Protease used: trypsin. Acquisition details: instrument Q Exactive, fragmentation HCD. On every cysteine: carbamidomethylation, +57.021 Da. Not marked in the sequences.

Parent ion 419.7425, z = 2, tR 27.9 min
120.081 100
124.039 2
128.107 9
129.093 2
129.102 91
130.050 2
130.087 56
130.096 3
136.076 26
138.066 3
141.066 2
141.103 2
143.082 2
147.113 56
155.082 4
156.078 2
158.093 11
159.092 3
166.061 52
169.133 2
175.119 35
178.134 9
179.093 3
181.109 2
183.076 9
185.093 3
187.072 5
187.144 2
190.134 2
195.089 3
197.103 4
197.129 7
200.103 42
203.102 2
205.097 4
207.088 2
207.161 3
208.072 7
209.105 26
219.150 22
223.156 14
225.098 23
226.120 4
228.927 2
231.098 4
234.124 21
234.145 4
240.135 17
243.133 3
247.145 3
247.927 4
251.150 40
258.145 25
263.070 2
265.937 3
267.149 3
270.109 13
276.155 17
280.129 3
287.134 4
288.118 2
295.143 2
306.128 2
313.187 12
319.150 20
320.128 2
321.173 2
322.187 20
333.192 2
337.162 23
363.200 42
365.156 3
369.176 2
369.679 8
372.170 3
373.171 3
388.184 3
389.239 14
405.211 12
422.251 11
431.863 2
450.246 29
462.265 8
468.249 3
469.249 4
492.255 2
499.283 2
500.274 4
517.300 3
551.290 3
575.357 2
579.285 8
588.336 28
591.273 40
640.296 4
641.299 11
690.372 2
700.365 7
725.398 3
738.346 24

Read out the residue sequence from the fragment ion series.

The precursor ion (m/z 419.7425, charge 2+) has a neutral mass of 837.470 Da.

Series: y; read from: C-terminus; start: water plus a proton (19.018):
y1 147.113: +128.095 = K
y2 276.155: +129.042 = E
y3 389.239: +113.084 = L/I
y4 517.300: +128.061 = Q
y5 588.336: +71.036 = A
y6 725.398: +137.062 = H
From the last y ion to the whole peptide (MH+): 113.08 = L/I

The b ladder begins at 1.007 (a proton) and is read from the N-terminus:
b2 251.150: +250.143 = a gap, perhaps H + L/I
b3 322.187: +71.037 = A
b4 450.246: +128.059 = Q
Beyond the last b ion, up to the whole peptide (MH+, less water): 370.22 = an unassigned stretch

The peptide matched here is IHAQIEK; its mass is calculated as 837.471 Da. The mass differences alone cannot distinguish L from I.

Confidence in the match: near certain, 99%
Interpreted peaks: 147.113 y1, 276.155 y2, 389.239 y3, 517.300 y4, 588.336 y5, 725.398 y6, 363.200 y6++, 251.150 b2, 322.187 b3, 450.246 b4, 129.102 y1-H2O, 130.087 y1-NH3, 258.145 y2-H2O, 499.283 y4-H2O, 500.274 y4-NH3, 223.156 a2, 422.251 a4, 313.187 int. AQI, 337.162 int. HAQ